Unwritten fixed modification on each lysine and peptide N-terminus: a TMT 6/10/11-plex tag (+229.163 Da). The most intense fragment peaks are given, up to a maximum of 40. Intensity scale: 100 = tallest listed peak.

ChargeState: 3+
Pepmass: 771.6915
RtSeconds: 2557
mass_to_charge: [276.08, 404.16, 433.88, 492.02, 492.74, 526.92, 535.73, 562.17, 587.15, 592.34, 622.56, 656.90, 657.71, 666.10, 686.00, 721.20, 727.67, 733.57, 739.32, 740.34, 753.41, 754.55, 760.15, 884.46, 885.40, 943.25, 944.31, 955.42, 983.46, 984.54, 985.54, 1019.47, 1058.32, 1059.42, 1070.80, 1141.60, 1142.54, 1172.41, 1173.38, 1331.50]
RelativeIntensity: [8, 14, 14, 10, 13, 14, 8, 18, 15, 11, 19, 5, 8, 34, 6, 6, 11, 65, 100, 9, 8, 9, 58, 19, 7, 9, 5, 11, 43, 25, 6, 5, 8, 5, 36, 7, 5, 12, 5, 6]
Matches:
  ELDPSLVSANDS[Phospho]PSGMQTR, probability 70%
  ELDPSLVSANDSPS[Phospho]GMQTR, probability 20%
Same sequence; the site is what is uncertain.
Source protein: Telomere-associated protein RIF1 (RIF1, Q5UIP0); Position in protein: 2150-2168; Protein's organism: Homo sapiens
Fragment assignments (best match): 276.08 (y2), 404.16 (y3), 592.34 (y5), 943.25 (y8), 1058.32 (y9), 1172.41 (y10), 622.56 (y11²⁺), 666.10 (y12²⁺), 884.46 (b6), 983.46 (b7), 535.73 (b8²⁺), 1141.60 (b9), 686.00 (b11²⁺), 955.42 (b16²⁺), 1019.47 (b17²⁺), 656.90 (y12-H2O²⁺), 1331.50 (y13-H3PO4), 753.41 (b5-H2O), 562.17 (b9-H2O²⁺), 760.15 (b12-H2O²⁺), 587.15 (y10²⁺ or b3), 739.32 (prec-H3PO4³⁺), 885.40 (b6 M+1), 944.31 (y8 M+1), 984.54 (b7 M+1), 1059.42 (y9 M+1), 1142.54 (b9 M+1), 1173.38 (y10 M+1)

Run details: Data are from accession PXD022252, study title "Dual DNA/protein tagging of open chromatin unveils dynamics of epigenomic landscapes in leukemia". The sample is from Homo sapiens. Experimental condition: material: nuclear lysate; extract: streptavidin enrichment of biotin-tagged chromatin proteins. Enzyme used for proteolysis: trypsin. Instrument: LTQ Orbitrap, CID. Fragments were measured at unit resolution, so match them within 0.5 m/z.